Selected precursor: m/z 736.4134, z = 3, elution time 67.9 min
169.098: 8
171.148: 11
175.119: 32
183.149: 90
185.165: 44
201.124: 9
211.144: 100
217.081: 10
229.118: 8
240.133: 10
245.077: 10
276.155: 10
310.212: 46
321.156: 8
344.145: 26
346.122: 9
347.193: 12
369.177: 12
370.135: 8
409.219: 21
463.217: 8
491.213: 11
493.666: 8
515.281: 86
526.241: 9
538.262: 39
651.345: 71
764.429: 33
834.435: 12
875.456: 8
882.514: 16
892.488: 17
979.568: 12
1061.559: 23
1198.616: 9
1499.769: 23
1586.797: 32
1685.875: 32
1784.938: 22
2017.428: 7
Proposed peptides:
1) VIPLVVSGPFHSSLMKPAAEK 0.99
PTMs: none; Chemical formula: C102H167N25O27S; Calculated monoisotopic mass: 2206.2184 Da; Precursor mass error: -0.0 ppm; Bonds covered: 10 of 20; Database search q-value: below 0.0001; Taxon: Priestia megaterium
Peaks accounted for: 276.155 (y2); 347.193 (y3); 515.281 (y5); 1061.559 (y10); 1198.616 (y11); 1499.769 (y14); 1586.797 (y15); 1685.875 (y16); 1784.938 (y17); 310.212 (b3); 834.435 (y16-H2O 2+); 185.165 (a2); 240.133 (int. PAA); 369.177 (int. PAAE)
Further peaks fit a co-eluting peptide: ESNGKIDEVTDEQILEAYR, 3+, precursor 737.03. Ions: 175.119 (y1); 217.081 (b2); 409.219 (y3); 538.262 (y4); 651.345 (y5); 764.429 (y6); 892.488 (y7)

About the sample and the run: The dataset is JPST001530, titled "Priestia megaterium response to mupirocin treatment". organism=Priestia megaterium NBRC 15308 = ATCC 14581. Recorded for this sample: strain: NBRC 15308 (ATCC 14581). Protein digestion was performed with trypsin. Spectrometer: Q Exactive.